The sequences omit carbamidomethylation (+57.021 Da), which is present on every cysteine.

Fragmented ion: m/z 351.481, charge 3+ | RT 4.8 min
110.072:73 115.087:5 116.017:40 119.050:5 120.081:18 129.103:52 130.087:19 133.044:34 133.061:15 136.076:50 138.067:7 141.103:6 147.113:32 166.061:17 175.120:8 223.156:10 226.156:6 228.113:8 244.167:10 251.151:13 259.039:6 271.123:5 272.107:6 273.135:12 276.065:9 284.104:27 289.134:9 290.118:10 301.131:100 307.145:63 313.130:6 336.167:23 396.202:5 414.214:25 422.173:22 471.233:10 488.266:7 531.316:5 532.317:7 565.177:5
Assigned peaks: 147.113 y1+ +K, 307.145 y2+ +C, 422.173 y3+ +N(deam), 301.131 b2+ +YH, 414.214 b3+ +L, 471.233 b4+ +G, 129.103 y1-H2O+, 130.087 y1-NH3+, 289.134 y2-H2O+, 290.118 y2-NH3+, 565.177 y4-NH3+, 396.202 b3-H2O+, 273.135 a2+, 223.156 HL-CO internal, 251.151 HL internal, 276.065 CN(deam) internal, 110.072 imm(H), 133.044 imm(C(cam)), 136.076 imm(Y)
Peptide call: YHLGCN(deam)CK
Certainty: very high
Calculated monoisotopic mass: 1051.4215 Da; Bond coverage: 6 of 7; Taxon: Homo sapiens; Residues the ladder does not order: Y1-H2

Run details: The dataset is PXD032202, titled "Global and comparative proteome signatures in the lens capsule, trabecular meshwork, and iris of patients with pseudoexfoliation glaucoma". The biological material was derived from Homo sapiens. Tissue lysed in guanidine-HCl, reduced with TCEP, alkylated with iodoacetamide, trypsin digested, C18 cleanup; EASY-nLC 1000 nanoLC (90 min gradient) on Q Exactive, top10 HCD DDA, label-free. Experimental condition: clinical group: pseudoexfoliation glaucoma. The protease here was trypsin. Note that the data were acquired on Q Exactive with HCD fragmentation.